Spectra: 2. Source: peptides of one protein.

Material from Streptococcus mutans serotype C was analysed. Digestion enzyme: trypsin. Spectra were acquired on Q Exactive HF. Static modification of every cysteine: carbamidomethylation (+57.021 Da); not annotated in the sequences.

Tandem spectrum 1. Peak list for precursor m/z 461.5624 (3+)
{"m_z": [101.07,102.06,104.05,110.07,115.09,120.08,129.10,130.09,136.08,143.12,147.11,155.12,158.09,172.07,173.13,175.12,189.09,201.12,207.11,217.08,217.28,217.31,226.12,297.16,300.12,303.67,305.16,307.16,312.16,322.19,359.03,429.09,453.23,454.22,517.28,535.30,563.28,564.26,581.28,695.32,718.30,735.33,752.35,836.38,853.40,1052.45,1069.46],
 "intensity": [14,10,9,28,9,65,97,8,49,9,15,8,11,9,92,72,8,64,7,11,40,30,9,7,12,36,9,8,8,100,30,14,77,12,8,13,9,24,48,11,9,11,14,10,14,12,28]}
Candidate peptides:
- ISISETGNQMFR - very high
Assignments:
175.12 y(1) +R
322.19 y(2) +F
453.23 y(3) +M
581.28 y(4) +Q
752.35 y(6) +GN
853.40 y(7) +T
1069.46 y(9) +SE
201.12 b(2) +IS
158.09 y(1)-NH3
305.16 y(2)-NH3
563.28 y(4)-H2O
564.26 y(4)-NH3
735.33 y(6)-NH3
836.38 y(7)-NH3
173.13 a(2)
172.07 int. GN
189.09 int. SE-CO
217.08 int. SE
101.07 imm(Q)
102.06 imm(E)
104.05 imm(M)
120.08 imm(F)

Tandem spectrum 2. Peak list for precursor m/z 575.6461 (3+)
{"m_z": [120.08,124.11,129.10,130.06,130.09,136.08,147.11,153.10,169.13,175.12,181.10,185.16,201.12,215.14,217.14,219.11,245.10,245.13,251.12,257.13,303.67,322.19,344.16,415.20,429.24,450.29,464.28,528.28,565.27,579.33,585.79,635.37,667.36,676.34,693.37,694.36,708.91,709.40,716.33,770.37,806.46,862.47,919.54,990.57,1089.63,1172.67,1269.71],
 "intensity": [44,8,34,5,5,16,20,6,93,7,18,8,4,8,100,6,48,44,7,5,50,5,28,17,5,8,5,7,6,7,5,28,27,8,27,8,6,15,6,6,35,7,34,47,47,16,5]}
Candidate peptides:
- IMFPM(+15.99)VALLNEFRK - very high
Assignments:
147.11 y(1) +K
450.29 y(3) +FR
579.33 y(4) +E
693.37 y(5) +N
806.46 y(6) +L
919.54 y(7) +L
990.57 y(8) +A
1089.63 y(9) +V
667.36 y(11)^2 +PM(+15.99)
245.13 b(2) +IM
129.10 y(1)-H2O
130.09 y(1)-NH3
676.34 y(5)-NH3
635.37 y(11)-CH4SO^2
217.14 a(2)
245.10 int. PM(+15.99)
344.16 int. PM(+15.99)V
415.20 int. PM(+15.99)VA
528.28 int. PM(+15.99)VAL
120.08 imm(F)

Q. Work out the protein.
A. Phosphoenolpyruvate-protein phosphotransferase (ptsI, P45595).

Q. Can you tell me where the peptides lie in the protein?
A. ISISETGNQMFR (364-375), IMFPMVALLNEFRK (392-405).

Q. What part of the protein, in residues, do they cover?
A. Coverage 5% (26/577 residues).